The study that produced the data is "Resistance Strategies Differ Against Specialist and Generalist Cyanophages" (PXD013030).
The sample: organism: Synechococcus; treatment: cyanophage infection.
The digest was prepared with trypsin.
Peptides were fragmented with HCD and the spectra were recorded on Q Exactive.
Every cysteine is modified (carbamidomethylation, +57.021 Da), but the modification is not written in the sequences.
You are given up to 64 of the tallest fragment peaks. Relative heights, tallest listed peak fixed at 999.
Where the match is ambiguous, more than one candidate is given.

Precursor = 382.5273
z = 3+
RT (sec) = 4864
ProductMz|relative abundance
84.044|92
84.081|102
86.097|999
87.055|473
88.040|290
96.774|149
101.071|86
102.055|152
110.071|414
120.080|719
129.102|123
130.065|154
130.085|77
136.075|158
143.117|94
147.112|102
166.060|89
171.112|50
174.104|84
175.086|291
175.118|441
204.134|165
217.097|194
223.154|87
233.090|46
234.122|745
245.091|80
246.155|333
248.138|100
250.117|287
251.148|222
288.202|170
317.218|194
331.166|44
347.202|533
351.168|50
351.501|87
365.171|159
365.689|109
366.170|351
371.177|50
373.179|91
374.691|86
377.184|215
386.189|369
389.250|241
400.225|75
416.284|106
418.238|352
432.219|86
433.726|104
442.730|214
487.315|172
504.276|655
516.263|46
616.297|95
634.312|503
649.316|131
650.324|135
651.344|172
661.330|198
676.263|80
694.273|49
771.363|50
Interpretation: NFLHSEATAR (almost certain)
Molecular formula: C49H76N16O16 | Precursor error: -2.1 ppm | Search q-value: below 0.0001
Interpreted peaks:
* 84.044 = E-H2O immonium
* 86.097 = L/I immonium
* 87.055 = a1
* 102.055 = E immonium
* 110.071 = H immonium
* 120.080 = F immonium
* 174.104 = y3++
* 175.118 = y1
* 223.154 = internal LH-CO
* 234.122 = a2
* 245.091 = b2-NH3
* 246.155 = y2
* 251.148 = internal LH
* 347.202 = y3
* 377.184 = y7-H2O++
* 386.189 = y7++
* 400.225 = y4-H2O
* 418.238 = y4
* 433.726 = y8-H2O++
* 442.730 = y8++
* 516.263 = y9++
* 616.297 = y6-H2O
* 634.312 = y6
* 771.363 = y7